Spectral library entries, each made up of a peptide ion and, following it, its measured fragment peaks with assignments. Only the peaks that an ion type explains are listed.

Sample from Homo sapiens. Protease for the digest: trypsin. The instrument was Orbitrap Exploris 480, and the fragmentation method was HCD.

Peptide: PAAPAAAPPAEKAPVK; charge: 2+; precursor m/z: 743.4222
129.1017 49 y1-H2O
141.1017 177 a2
147.1124 58 y1
169.0965 553 b2
240.1334 682 b3
311.1703 396 AAPA internal
337.1858 90 b4
343.2328 106 y3
380.2274 39 a5
395.1914 34 PPAE internal
408.2226 136 b5
414.2694 53 y4
451.2654 55 a6
468.7780 153 y9++
479.2598 172 b6
522.3010 61 a7
523.2864 130 PPAEK internal
542.3636 47 y5
550.2969 144 b7
594.3229 150 PPAEKA internal
623.8585 168 y13++
659.3787 43 y14++
839.4963 115 y8
918.5372 47 y9-H2O
936.5481 999 y9
1007.5870 201 y10
1078.6241 120 y11
1149.6576 81 y12
1246.7113 300 y13
ID confidence: very high